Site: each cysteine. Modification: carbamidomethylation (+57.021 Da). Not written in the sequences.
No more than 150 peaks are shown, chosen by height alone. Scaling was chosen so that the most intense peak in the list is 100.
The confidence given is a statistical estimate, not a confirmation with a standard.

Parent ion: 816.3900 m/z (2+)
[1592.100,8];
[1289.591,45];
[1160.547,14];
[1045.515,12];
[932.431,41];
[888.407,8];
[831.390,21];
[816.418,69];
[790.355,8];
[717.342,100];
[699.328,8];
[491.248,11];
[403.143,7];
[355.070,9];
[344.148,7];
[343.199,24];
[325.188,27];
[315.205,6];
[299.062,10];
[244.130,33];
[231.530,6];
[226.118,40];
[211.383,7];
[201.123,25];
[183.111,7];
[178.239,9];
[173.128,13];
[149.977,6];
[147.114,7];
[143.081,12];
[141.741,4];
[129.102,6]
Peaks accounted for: 147.11 is y1 +K, 491.25 is y5, 717.34 is y7 +PE, 831.39 is y8 +N, 932.43 is y9 +T, 1045.52 is y10 +L, 1160.55 is y11 +D, 1289.59 is y12 +E, 143.08 is b1 +(+43.01)-V, 244.13 is b2 +T, 343.20 is b3 +V, 129.10 is y1-H2O, 699.33 is y7-H2O, 226.12 is b2-H2O, 325.19 is b3-H2O, 315.21 is a3, 173.13 is internal TV-CO, 201.12 is internal TV, 344.15 is internal VED
Peptide matches:
  (+43.01)-VTVEDLTNPEGASEK - fairly confident, 85%
Theoretical neutral mass: 1630.7686 Da; Intensity explained: 74%; Backbone bonds with an ion: 10 of 14; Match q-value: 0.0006; From protein: Geminin (LOC113498846, A0A7E5W2R0); Species: Trichoplusia ni; Precursor neutral mass: 1630.765 Da; Stretches of unproven order: P9-E10, G11-E14

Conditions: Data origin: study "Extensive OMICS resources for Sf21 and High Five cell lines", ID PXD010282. Species in the dataset: Spodoptera frugiperda and Trichoplusia ni. The sample: strain: High Five; material: cells; extract: tryptic peptides, high pH reversed-phase prefractionated; method: MaxQuant Andromeda peak list, HCD FTMS. Protein cleavage by trypsin. Multiply charged fragments may be listed at their singly charged m/z, since the data were charge-deconvoluted.